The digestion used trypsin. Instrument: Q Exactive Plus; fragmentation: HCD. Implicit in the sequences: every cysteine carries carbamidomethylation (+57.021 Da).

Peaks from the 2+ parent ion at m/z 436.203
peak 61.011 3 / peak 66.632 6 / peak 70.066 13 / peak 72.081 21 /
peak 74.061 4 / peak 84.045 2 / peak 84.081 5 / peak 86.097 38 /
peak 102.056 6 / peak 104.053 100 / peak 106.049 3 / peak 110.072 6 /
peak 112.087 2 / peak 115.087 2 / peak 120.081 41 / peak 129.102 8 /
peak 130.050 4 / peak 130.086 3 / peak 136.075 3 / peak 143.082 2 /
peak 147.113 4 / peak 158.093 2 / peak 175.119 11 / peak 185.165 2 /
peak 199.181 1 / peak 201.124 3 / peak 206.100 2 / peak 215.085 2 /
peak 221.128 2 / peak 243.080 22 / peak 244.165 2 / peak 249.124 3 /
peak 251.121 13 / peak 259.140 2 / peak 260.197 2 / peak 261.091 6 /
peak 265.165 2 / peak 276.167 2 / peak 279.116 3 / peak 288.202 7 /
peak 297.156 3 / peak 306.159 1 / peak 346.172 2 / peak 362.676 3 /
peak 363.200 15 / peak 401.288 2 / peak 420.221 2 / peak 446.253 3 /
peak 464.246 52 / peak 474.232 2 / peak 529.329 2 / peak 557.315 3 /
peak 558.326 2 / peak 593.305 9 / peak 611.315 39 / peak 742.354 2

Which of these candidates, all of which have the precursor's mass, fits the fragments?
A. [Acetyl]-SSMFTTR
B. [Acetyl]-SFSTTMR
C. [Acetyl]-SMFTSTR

Option C.

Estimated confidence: 0.99
Annotation: 175.119 y1+ | 276.167 y2+ | 363.200 y3+ | 464.246 y4+ | 611.315 y5+ | 306.159 y5++ | 742.354 y6+ | 130.050 b1+ | 261.091 b2+ | 158.093 y1-NH3+ | 259.140 y2-NH3+ | 346.172 y3-NH3+ | 593.305 y5-H2O+ | 297.156 y5-H2O++ | 362.676 y6-H2O++ | 243.080 b2-H2O+ | 102.056 a1+ | 221.128 internal-FT-CO | 249.124 internal-FT | 251.121 internal-MF-CO | 279.116 internal-MF | 74.061 imm T | 104.053 imm M | 112.087 imm R-NH3 | 120.081 imm F